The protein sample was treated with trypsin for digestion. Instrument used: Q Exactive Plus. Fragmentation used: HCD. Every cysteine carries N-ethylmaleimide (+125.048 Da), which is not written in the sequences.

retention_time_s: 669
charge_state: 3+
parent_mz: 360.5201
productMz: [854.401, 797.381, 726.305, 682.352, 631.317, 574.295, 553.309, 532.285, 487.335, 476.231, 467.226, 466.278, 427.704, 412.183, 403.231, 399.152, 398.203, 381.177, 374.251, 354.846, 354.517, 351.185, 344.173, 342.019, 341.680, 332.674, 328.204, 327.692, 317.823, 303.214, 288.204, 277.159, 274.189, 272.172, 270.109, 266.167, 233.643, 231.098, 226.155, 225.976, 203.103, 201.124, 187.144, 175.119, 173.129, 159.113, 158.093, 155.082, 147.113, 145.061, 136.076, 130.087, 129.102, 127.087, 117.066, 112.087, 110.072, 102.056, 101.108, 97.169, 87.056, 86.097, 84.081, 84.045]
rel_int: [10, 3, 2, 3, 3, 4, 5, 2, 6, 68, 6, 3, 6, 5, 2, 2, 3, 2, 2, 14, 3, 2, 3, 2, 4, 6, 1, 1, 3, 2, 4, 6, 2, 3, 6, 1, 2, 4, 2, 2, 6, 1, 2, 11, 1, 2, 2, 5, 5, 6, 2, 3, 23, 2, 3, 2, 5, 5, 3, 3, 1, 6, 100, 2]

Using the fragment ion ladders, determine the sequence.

Precursor at m/z 360.5201 and 3+, hence neutral mass 1078.538 Da.

y series, reading in from the C-terminus, initial value water plus a proton (19.018):
y1 147.113: +128.095 = K
y2 303.214: +156.101 = R
y3 466.278: +163.064 = Y
y4 553.309: +87.031 = S
y5 682.352: +129.043 = E
y6 797.381: +115.029 = D
y7 854.401: +57.020 = G
MH+ - last y ion: 225.14 = possibly K + P

Take a proton (1.007) as the start and read the b series from the N-terminus:
b2 226.155: +225.148 = possibly K + P
b4 398.203: +172.048 = possibly D + G

Putting the steps together: [gap 225.148]GDESYRK. This is not a full sequence.

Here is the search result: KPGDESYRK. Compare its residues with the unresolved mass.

225.148 Da is KP, whose residues add up to 225.148.
The whole peptide comes to 1078.541 Da, against 1078.538 measured.

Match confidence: 99%
Fragment matches: 147.113 = y1 +K, 303.214 = y2 +R, 466.278 = y3 +Y, 233.643 = y3++, 553.309 = y4 +S, 277.159 = y4++, 682.352 = y5 +E, 341.680 = y5++, 797.381 = y6 +D, 854.401 = y7 +G, 427.704 = y7++, 476.231 = y8++ +P, 317.823 = y8+++, 226.155 = b2 +KP, 398.203 = b4 +GD, 467.226 = b8++, 129.102 = y1-H2O, 130.087 = y1-NH3, 332.674 = y5-H2O++, 381.177 = b4-NH3, 101.108 = a1, 354.517 = precursor-H2O+++, 354.846 = precursor-NH3+++, 270.109 = internal PGD, 399.152 = internal PGDE, 84.045 = imm(E-H2O), 84.081 = imm(K-NH3), 102.056 = imm(E), 112.087 = imm(R-NH3), 136.076 = imm(Y)